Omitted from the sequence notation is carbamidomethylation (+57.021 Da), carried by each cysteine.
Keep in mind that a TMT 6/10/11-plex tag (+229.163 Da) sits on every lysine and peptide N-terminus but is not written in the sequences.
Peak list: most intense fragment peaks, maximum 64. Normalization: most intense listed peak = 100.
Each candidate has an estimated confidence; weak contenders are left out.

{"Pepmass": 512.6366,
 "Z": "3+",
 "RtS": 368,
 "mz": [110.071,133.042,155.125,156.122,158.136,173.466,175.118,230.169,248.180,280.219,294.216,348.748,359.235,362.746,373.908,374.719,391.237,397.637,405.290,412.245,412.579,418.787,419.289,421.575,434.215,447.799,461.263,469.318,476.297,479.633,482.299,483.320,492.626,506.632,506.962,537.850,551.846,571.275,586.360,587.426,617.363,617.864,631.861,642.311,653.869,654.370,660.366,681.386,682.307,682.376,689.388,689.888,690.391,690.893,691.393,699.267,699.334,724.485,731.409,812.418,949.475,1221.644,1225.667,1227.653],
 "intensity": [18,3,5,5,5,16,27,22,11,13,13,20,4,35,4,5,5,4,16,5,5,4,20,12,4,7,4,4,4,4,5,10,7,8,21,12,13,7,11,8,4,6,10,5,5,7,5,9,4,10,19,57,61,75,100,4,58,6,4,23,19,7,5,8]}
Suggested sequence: KHIGAHCVR
Posterior probability: 99%
Alternative assignments: none close
PTMs: only the fixed ones
Molecular formula: C61[13C]8H116N20[15N]2O15S
Monoisotopic mass: 1534.8920 Da
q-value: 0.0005
Neutral mass: 1534.888 Da
Residues the ladder does not order: none
Annotated peaks:
mz,ion
699.33,y(6)
362.75,b(2)++
175.12,y(1)
812.42,y(7)
230.17,intact tag
506.96,precursor-NH3+++
419.29,b(3)++
949.48,y(8)
110.07,imm(H)
551.85,b(6)++
294.22,b(1)++
631.86,b(7)++
483.32,b(5)++
506.63,precursor-H2O+++
587.43,b(1)
571.28,y(4)
447.80,b(4)++
724.49,b(2)
642.31,y(5)
434.22,y(3)
682.31,y(6)-NH3
133.04,imm(C(cam))

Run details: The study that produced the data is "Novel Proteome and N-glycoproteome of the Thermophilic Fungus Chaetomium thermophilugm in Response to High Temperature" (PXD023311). The sample was obtained from Thermochaetoides thermophila. Sample conditions: strain: CGMCC 3.17990; material: mycelium; medium: CCM medium; time: 3 days growth; temperature: 30, 50 and 55 °C mixed in one TMT set; fraction: 16. The protein sample was treated with trypsin for digestion. Instrument: Q Exactive Plus, HCD.